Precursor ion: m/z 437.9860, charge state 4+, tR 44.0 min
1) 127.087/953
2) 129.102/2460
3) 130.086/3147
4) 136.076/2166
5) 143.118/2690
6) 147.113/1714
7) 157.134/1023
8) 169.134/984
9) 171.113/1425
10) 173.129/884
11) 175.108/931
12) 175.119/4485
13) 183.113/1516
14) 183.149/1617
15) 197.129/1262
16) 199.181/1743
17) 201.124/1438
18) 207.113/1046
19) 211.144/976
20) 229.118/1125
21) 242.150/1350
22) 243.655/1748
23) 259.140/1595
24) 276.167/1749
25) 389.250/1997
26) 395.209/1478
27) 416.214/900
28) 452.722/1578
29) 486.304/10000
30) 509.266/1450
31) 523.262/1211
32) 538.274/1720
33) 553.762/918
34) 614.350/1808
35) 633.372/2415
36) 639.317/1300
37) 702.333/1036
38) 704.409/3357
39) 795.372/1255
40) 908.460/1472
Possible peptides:
- LDTHRDGLHAFPITR	secure, 99%
Modifications: none | Elemental formula: C77H121N25O22 | Theoretical neutral mass: 1747.9118 Da | Bonds covered: 9 of 14 | Observed mass: 1747.915 Da | Order not fixed by the main ion series: L1-D2, T3-G7
Fragment annotation: 143.12 is internal-GL-CO, 171.11 is internal-GL, 175.12 is y1, 183.15 is internal-PI-CO, 201.12 is a2, 211.14 is internal-PI, 229.12 is b2, 243.66 is y4++, 259.14 is y2-NH3, 276.17 is y2, 389.25 is y3, 486.30 is y4, 523.26 is b9++, 633.37 is y5, 704.41 is y6, 795.37 is b7, 908.46 is b8

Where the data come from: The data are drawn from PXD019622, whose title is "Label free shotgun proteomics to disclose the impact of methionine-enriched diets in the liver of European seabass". The material is from Dicentrarchus labrax. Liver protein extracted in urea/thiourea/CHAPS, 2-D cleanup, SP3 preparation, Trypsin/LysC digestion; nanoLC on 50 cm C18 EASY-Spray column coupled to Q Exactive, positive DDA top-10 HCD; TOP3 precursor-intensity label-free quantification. Sample details: material: liver; time: 85 days of feeding. The peptides result from digestion with trypsin. What were the spectra measured on? Q Exactive.